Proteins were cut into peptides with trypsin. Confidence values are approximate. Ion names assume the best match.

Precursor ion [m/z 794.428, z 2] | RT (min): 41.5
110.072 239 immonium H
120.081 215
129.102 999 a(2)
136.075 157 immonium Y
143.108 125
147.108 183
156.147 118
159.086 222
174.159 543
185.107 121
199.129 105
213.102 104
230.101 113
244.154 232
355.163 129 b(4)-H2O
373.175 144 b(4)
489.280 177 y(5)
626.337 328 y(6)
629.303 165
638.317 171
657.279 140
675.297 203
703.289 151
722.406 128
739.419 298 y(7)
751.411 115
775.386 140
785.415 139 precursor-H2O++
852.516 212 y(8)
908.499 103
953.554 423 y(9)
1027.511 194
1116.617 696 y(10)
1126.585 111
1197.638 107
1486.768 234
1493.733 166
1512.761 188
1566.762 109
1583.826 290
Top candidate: VGDTVYTLLHGASVR
ID confidence: confident, 99%
Not ruled out: n/a
Elemental formula: C70H114N20O22
Explained intensity: 45%
Backbone bonds with an ion: 7 of 14
Neutral mass: 1586.841 Da
Residues whose order the peaks leave open: V1-T4, G11-R15